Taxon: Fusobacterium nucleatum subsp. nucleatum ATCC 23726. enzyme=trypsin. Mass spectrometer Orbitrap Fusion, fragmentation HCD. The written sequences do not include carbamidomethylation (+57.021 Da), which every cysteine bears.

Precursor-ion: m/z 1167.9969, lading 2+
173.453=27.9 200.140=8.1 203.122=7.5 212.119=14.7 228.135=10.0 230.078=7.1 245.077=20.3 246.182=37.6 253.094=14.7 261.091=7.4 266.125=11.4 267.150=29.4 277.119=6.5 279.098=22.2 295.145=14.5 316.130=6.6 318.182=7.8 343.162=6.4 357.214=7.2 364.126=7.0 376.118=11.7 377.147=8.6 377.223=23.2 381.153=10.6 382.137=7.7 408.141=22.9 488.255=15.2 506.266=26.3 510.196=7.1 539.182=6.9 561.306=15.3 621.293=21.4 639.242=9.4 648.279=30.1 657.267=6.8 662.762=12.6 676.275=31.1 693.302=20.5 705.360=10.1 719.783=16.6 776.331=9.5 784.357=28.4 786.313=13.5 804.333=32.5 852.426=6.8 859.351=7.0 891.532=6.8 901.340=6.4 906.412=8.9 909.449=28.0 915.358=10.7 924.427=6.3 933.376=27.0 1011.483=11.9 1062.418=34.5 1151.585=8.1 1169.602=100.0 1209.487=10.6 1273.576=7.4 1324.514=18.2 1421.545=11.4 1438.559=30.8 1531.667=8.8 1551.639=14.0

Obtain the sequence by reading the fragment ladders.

Neutral precursor mass: 2333.979 Da, from m/z 1167.9969 at charge 2+.

y-ion series, C-terminus onward, starting at 19.018 (water plus a proton):
y2 246.182: +227.164 = a gap that fits K + V (order open)
y3 377.223: +131.041 = M
y4 506.266: +129.043 = E
y5 621.293: +115.027 = D
y6 784.357: +163.064 = Y
y8 1011.483: +227.126 = a gap that fits A + R, or L/I + N, or Q + V (order open)
y10 1273.576: +262.093 = a gap that fits D + F, or M + M (order open)
y12 1531.667: +258.091 = maybe E + E
Going from the last y ion to the whole peptide (MH+): 803.32 = an unread stretch

Take a proton (1.007) as the start and read the b series from the N-terminus:
b2 295.145: +294.138 = maybe F + F
b(n) 676.275: +381.130 = an unread stretch
b(n) 804.333: +128.058 = Q
b(n) 933.376: +129.043 = E
b(n) 1062.418: +129.042 = E
b(n) 1209.487: +147.069 = F
b(n) 1324.514: +115.027 = D
b(n) 1438.559: +114.045 = N
b(n) 1551.639: +113.080 = L/I

Together the steps give (294.138 Da)(381.130 Da)QEEFDNLYDEM(227.164 Da), with each open stretch written as its mass. Each L may be isoleucine.

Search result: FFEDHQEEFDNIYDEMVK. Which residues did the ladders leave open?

294.138 = FF (calculated 294.137)
381.130 = EDH (calculated 381.128)
227.164 = VK (calculated 227.163)
The peptide's calculated mass is 2333.979 Da.

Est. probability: 99%
Ions assigned: 246.182 is y2; 377.223 is y3; 506.266 is y4; 621.293 is y5; 784.357 is y6; 1011.483 is y8; 1273.576 is y10; 1531.667 is y12; 295.145 is b2; 676.275 is b5; 804.333 is b6; 933.376 is b7; 1062.418 is b8; 1209.487 is b9; 1324.514 is b10; 662.762 is b10^2; 1438.559 is b11; 719.783 is b11^2; 1551.639 is b12; 776.331 is b12^2; 488.255 is y4-H2O; 693.302 is y11-NH3^2; 267.150 is a2; 648.279 is a5; 200.140 is NI-CO internal; 228.135 is NI internal; 230.078 is DN internal; 245.077 is ED internal; 253.094 is DH internal; 261.091 is EM internal; 266.125 is HQ internal; 277.119 is FE internal; 279.098 is YD internal; 343.162 is DNI internal; 364.126 is EDH-H2O internal; 376.118 is DEM internal; 377.147 is FDN internal; 381.153 is DHQ internal; 382.137 is EDH internal; 408.141 is YDE internal; 510.196 is EDHQ internal; 539.182 is YDEM internal